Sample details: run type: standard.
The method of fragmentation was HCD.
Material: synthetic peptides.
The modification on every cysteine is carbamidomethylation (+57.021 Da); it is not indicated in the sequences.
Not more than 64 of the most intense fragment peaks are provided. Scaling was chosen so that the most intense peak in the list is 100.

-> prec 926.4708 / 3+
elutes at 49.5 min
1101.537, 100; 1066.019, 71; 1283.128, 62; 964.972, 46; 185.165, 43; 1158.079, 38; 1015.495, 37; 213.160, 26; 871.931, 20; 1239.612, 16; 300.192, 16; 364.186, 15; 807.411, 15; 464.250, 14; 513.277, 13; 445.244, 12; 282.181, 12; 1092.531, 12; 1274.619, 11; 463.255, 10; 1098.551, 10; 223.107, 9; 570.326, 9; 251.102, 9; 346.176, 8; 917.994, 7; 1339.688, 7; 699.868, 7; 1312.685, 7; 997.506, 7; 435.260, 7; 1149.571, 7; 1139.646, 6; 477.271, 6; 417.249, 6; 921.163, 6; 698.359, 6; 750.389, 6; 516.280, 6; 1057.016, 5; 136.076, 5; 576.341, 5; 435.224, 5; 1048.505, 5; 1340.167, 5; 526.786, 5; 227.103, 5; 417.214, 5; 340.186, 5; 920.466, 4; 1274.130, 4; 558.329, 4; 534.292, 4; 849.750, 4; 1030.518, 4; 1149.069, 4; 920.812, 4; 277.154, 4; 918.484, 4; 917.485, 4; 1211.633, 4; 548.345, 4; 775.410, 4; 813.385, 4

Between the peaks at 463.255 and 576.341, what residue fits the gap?
They sit 113.086 apart, and that matches leucine or isoleucine (L/I) (residue mass 113.084).

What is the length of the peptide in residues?
24 residues in total.

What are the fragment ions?
136.076 = Y immonium; 185.165 = a(2); 213.160 = b(2); 223.107 = int. SY-28; 251.102 = int. SY; 277.154 = int. YL; 282.181 = b(3)-18; 300.192 = b(3); 346.176 = int. LSY-18; 364.186 = int. LSY; 435.224 = int. SYLA; 435.260 = a(4); 445.244 = b(4)-18; 463.255 = b(4); 464.250 = y(7)^2; 477.271 = int. LSYL; 548.345 = a(5); 558.329 = b(5)-18; 570.326 = y(9)^2; 576.341 = b(5); 699.868 = y(12)^2; 750.389 = y(13)^2; 807.411 = y(14)^2; 871.931 = y(15)^2; 920.466 = p-18^3; 964.972 = y(16)^2; 1015.495 = y(17)^2; 1057.016 = y(18)-18^2; 1066.019 = y(18)^2; 1092.531 = y(19)-18^2; 1101.537 = y(19)^2; 1139.646 = y(9); 1149.069 = y(20)-18^2; 1149.571 = y(20)-17^2; 1158.079 = y(20)^2; 1239.612 = y(21)^2; 1274.130 = y(22)-18^2; 1274.619 = y(22)-17^2; 1283.128 = y(22)^2

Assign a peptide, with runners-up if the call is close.
VLSYLATTWENTGSDVLPFQHSRR - 99%

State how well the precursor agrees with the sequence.
The calculated m/z comes out at 926.4717, for an error of -1.0 ppm.